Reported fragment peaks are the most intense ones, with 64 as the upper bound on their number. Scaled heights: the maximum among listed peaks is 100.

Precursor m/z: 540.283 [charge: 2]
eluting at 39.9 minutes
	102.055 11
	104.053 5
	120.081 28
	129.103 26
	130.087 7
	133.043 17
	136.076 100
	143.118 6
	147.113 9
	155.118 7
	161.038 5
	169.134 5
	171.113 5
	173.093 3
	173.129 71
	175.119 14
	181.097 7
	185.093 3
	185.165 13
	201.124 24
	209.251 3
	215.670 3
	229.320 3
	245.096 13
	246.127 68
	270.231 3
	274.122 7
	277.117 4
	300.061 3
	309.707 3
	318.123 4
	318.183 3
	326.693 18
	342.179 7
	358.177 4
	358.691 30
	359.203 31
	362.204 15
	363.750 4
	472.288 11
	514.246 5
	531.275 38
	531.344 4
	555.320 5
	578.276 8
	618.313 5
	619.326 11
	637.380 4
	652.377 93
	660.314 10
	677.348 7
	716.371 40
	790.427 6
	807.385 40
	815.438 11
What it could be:
- SLYPM(ox)IPSR (almost certain)
Modified residues: oxidation on M5
Elemental formula: C48H78N12O14S
Monoisotopic mass: 1078.5481 Da
Intensity explained: 59%
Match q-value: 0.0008
Neutral mass: 1078.551 Da
Annotation:
	102.055 11 n/a
	104.053 5 M immonium
	120.081 28 n/a
	129.103 26 n/a
	130.087 7 n/a
	133.043 17 n/a
	136.076 100 Y immonium
	143.118 6 n/a
	147.113 9 n/a
	155.118 7 n/a
	161.038 5 n/a
	169.134 5 n/a
	171.113 5 n/a
	173.093 3 n/a
	173.129 71 a2+
	175.119 14 y1+
	181.097 7 n/a
	185.093 3 internal PS
	185.165 13 n/a
	201.124 24 b2+
	209.251 3 n/a
	215.670 3 n/a
	229.320 3 n/a
	245.096 13 internal PM(ox)
	246.127 68 n/a
	270.231 3 n/a
	274.122 7 n/a
	277.117 4 n/a
	300.061 3 n/a
	309.707 3 n/a
	318.123 4 n/a
	318.183 3 n/a
	326.693 18 y6-CH4SO++
	342.179 7 y3-NH3+
	358.177 4 internal PM(ox)I
	358.691 30 y6++
	359.203 31 y3+
	362.204 15 n/a
	363.750 4 n/a
	472.288 11 y4+
	514.246 5 n/a
	531.275 38 prec-H2O++
	531.344 4 n/a
	555.320 5 n/a
	578.276 8 n/a
	618.313 5 n/a
	619.326 11 y5+
	637.380 4 n/a
	652.377 93 y6-CH4SO+
	660.314 10 n/a
	677.348 7 n/a
	716.371 40 y6+
	790.427 6 n/a
	807.385 40 n/a
	815.438 11 y7-CH4SO+
Another precursor seems to contribute: SKSDTVIVIVSETGGK (3+), giving 147.11: y1+ | 362.20: y4+ | 578.28: y6+ | 618.31: b6+ | 677.35: y7+ | 790.43: y8+

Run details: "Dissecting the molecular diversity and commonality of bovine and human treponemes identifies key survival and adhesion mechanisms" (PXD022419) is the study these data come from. Sample details: organism: Treponema pedis; material: cell pellet. Proteins were subjected to digestion with trypsin. Mass spectrometer: Q Exactive.